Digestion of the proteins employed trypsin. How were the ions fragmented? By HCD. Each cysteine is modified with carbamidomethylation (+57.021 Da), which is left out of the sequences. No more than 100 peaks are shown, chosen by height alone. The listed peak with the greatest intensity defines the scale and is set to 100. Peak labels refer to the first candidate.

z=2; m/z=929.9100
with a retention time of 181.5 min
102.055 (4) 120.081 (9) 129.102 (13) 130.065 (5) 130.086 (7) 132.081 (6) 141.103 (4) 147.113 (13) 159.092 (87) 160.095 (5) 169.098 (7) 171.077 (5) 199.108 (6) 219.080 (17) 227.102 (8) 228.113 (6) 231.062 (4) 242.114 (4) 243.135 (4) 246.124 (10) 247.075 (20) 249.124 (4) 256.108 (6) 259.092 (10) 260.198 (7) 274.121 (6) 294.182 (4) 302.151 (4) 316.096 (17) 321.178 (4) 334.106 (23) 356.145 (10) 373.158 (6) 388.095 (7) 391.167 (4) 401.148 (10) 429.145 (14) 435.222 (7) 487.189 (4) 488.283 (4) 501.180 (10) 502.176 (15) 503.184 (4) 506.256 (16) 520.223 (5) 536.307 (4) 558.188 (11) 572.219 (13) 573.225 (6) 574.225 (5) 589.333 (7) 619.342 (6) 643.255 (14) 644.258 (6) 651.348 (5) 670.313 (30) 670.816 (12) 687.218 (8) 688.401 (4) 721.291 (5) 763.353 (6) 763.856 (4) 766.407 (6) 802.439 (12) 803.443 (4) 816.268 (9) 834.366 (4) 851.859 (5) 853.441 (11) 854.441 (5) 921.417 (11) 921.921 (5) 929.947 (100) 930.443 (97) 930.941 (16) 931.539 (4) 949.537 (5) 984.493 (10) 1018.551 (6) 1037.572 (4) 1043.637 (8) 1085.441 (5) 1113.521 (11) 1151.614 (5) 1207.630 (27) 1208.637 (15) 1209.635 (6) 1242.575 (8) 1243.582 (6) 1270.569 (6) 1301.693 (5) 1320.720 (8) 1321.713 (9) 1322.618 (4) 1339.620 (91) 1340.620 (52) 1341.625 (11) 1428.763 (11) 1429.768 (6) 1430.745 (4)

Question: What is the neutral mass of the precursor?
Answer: With 1.00728 as the proton mass, (m/z − 1.00728) × 2 = 1857.805 Da.

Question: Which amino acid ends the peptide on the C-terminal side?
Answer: It is lysine (K).

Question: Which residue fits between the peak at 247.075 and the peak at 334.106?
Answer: Gap 87.031: serine (S), residue mass 87.032.

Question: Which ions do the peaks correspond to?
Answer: {"1339.62": "y12", "159.09": "immonium W", "1340.62": "y12 isotope", "670.31": "y12(2+)", "334.11": "b3", "247.08": "b2", "219.08": "a2", "316.10": "b3-H2O", "506.26": "y5", "502.18": "b4-H2O", "147.11": "y1", "129.10": "y1-H2O", "670.82": "y12(2+) isotope", "853.44": "y8", "1113.52": "y10", "1341.63": "y12 2nd isotope", "356.15": "int PEE", "246.12": "int SW-CO", "259.09": "int EE", "984.49": "y9", "120.08": "immonium F", "227.10": "int PE", "1242.58": "y11", "130.09": "y1-NH3", "435.22": "y4", "274.12": "int SW", "256.11": "int SW-H2O", "619.34": "y6", "763.35": "y13(2+)", "199.11": "int PE-CO", "766.41": "y7", "1243.58": "y11 isotope", "721.29": "int PEEMSF", "160.10": "immonium W isotope", "854.44": "y8 isotope", "321.18": "y3", "102.06": "immonium E", "763.86": "y13(2+) isotope", "487.19": "int PEEM"}

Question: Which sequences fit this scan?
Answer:
- DMSWPEEMSFIANSSK (90%)

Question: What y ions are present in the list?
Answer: y1, y3, y4, y5, y6, y7, y8, y9, y10, y11, y12 and y13.

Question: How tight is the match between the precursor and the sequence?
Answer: m/z calculated: 929.9029. Resulting error: +7.6 ppm.

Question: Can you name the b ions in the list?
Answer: b2 and b3.